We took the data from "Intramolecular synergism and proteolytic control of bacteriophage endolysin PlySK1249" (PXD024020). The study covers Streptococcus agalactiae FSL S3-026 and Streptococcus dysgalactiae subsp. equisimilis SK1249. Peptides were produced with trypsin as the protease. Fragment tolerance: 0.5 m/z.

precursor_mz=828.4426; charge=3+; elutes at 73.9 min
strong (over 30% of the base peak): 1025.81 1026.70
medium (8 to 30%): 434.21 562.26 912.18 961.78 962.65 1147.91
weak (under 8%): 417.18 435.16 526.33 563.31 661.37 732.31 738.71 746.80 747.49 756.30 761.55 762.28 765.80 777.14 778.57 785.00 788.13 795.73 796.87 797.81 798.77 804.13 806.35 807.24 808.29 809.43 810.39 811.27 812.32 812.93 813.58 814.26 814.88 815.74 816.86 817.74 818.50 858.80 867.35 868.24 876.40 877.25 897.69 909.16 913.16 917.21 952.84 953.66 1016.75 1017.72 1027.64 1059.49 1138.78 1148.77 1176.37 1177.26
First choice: ADLLIKPDGTITWGAAQAVQPFGN - fairly high, 90%
PTMs: none
Calculated monoisotopic mass: 2482.2856 Da
Explained intensity: 49%
Cleavages seen: 6 of 23
Neutral mass: 2482.306 Da
Annotated peaks: [(434.21, "y4"), (435.16, "y4 iso1"), (526.33, "b5"), (562.26, "y5"), (563.31, "y5 iso1"), (661.37, "y6"), (912.18, "b18 2+"), (961.78, "b19 2+"), (1025.81, "b20 2+"), (1059.49, "y11"), (1147.91, "b22 2+")]